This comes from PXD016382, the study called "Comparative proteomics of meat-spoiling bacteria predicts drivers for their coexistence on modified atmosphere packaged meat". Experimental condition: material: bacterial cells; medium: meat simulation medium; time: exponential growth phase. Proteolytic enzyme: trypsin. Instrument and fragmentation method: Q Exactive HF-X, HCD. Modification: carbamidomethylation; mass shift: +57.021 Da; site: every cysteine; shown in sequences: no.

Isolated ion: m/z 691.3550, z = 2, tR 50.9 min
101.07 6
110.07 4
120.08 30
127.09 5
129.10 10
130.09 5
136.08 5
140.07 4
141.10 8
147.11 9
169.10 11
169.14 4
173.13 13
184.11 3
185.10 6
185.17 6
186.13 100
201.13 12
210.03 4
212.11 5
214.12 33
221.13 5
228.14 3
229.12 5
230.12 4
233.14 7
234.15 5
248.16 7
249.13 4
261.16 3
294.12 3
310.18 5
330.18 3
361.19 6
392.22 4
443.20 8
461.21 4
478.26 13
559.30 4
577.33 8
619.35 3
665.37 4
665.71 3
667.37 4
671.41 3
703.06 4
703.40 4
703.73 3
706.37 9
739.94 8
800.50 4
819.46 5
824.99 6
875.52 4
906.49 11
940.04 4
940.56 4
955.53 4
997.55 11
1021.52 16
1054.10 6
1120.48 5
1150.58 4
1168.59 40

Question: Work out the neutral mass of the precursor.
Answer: Evaluating 2 × (m/z − 1.00728) gives 1380.695 Da.

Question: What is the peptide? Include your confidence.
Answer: NVFDSLEVTETK
Certainty: 0.99

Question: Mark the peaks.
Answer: 147.11 = y1 +K | 248.16 = y2 +T | 478.26 = y4 +TE | 577.33 = y5 +V | 706.37 = y6 +E | 819.46 = y7 +L | 906.49 = y8 +S | 1021.52 = y9 +D | 1168.59 = y10 +F | 214.12 = b2 +NV | 361.19 = b3 +F | 129.10 = y1-H2O | 130.09 = y1-NH3 | 1150.58 = y10-H2O | 186.13 = a2 | 173.13 = SL-CO internal | 201.13 = SL internal | 229.12 = EV internal | 120.08 = immonium F

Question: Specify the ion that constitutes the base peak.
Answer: Peak m/z 186.13 -> a2: the first 2 residues (NV), charge 1+, minus CO.

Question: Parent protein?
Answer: Penicillin-binding transpeptidase domain-containing protein (CNY62_03105, A0A1D2LX13, Brochothrix thermosphacta), residues 85 to 96.